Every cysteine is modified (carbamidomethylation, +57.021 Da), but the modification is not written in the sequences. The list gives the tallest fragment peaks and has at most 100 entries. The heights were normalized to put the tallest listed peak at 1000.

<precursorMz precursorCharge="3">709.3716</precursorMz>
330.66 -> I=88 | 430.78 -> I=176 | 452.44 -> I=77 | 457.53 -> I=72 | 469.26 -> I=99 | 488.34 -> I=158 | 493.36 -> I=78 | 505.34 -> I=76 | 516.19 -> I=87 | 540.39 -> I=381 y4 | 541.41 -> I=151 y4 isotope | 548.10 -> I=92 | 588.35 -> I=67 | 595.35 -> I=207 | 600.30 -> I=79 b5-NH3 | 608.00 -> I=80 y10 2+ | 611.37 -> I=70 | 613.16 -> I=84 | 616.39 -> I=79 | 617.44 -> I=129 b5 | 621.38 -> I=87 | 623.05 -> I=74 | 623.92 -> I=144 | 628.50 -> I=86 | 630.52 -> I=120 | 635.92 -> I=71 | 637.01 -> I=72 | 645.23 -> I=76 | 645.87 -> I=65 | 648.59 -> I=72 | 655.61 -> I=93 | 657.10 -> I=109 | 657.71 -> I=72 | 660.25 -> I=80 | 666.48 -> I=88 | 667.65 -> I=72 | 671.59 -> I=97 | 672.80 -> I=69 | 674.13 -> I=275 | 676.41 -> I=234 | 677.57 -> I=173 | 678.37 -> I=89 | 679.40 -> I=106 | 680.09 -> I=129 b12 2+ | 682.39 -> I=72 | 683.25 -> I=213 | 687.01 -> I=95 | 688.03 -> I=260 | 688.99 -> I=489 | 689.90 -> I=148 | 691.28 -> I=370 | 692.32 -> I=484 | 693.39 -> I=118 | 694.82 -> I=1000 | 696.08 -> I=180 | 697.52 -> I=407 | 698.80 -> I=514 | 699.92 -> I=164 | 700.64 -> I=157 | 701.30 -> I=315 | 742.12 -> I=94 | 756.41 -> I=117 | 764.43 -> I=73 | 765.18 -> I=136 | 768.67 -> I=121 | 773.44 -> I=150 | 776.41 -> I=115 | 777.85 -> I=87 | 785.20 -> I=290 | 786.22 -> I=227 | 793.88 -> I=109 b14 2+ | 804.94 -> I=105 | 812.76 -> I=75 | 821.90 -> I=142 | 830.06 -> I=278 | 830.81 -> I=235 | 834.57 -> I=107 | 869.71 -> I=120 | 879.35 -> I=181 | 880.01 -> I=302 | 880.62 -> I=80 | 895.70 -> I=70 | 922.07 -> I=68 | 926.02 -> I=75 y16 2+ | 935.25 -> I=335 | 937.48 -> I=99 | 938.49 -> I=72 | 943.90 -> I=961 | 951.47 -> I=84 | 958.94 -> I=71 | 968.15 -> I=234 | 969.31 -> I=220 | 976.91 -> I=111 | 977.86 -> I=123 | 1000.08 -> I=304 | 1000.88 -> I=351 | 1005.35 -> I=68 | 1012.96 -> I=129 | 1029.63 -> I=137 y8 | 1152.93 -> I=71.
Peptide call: QFGRKPVVGQCTIDHLDR
Confidence: firm, 99%
Modifications: only the fixed ones
Monoisotopic mass: 2125.0851 Da
Share of listed intensity explained: 8%
Backbone bonds with an ion: 6 of 17
Source protein: Myoferlin (Myof, Q69ZN7)
Neutral mass: 2125.093 Da
Order not shown by the fragments: Q1-F2, G3-K5, P6-V8, G9-Q10, C11-T12, I13-D14, H15-R18

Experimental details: Derived from Mus musculus. Experimental condition: strain: 4T1; material: extracellular vesicles; treatment: vehicle (cremophor); time: 72 h; medium: EV-depleted medium with 5% FBS. Data were collected on LTQ Orbitrap Elite. The fragment scans are low resolution (about ±0.5 m/z).